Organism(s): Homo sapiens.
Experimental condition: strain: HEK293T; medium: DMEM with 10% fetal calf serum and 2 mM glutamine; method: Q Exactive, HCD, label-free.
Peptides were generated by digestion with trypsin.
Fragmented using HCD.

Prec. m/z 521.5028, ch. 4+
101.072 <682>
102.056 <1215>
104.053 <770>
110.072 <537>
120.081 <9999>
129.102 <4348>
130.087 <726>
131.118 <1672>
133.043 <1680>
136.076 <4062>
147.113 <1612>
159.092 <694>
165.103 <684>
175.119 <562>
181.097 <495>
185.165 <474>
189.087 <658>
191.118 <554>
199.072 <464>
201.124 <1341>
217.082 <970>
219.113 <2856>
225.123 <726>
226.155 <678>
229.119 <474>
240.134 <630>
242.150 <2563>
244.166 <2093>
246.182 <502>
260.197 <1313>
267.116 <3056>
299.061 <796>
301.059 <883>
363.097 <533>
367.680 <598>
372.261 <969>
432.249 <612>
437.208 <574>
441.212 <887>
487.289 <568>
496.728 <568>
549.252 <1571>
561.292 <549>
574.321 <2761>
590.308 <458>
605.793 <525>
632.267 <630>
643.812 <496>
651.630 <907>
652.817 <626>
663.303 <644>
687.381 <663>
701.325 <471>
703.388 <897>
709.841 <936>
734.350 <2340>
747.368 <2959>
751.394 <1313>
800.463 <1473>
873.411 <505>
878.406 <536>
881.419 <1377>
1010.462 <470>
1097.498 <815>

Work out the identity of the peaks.
mz,ion
147.113,y1
244.166,y2
372.261,y3
487.289,y4
574.321,y5
734.350,y6
367.680,y6++
881.419,y7
441.212,y7++
1010.462,y8
1097.498,y9
549.252,y9++
605.793,y10++
663.303,y11++
242.150,b2
873.411,b7
437.208,b7++
129.102,y1-H2O
130.087,y1-NH3
226.155,y2-H2O
496.728,y8-H2O++
225.123,b2-NH3
189.087,int. SE-CO
199.072,int. SE-H2O
201.124,int. LS
217.082,int. SE
229.119,int. DL
363.097,int. C[Carbamidomethyl]SD
101.072,immonium Q
102.056,immonium E
104.053,immonium M
120.081,immonium F
133.043,immonium C(cam)

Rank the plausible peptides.
LQKEMQDLSEFC[Carbamidomethyl]SDKPK (firm)

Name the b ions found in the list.
b2 and b7.

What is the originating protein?
PAT complex subunit CCDC47 (CCDC47, Q96A33), residues 272 to 288.